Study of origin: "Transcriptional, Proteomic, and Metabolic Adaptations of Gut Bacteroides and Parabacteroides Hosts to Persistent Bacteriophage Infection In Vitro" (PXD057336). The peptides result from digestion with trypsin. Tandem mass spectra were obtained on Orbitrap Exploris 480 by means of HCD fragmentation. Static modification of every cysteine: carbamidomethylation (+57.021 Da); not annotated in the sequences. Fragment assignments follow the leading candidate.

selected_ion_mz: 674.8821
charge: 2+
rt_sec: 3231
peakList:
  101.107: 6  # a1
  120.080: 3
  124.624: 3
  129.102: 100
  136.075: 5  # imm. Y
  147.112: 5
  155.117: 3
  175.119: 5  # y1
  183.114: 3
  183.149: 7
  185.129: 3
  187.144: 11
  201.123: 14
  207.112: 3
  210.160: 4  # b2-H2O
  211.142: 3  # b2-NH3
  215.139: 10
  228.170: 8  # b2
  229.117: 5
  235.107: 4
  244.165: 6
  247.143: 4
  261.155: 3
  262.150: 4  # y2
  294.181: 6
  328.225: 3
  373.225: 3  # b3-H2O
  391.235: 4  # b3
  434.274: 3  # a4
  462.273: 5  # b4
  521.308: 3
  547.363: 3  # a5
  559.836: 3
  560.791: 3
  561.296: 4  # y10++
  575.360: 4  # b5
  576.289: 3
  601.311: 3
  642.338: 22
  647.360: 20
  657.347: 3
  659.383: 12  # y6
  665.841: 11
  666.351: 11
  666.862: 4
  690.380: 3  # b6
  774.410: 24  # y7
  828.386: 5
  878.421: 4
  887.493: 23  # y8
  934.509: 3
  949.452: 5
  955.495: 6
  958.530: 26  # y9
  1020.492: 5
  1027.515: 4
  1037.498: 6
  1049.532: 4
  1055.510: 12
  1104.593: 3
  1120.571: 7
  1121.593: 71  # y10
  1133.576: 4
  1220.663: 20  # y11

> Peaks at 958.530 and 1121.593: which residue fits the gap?
Observed 163.063, residue mass 163.063, matched to tyrosine (Y).

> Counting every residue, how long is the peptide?
Residues: 12.

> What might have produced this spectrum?
  KVYAIDNALVSR (prob. 99%)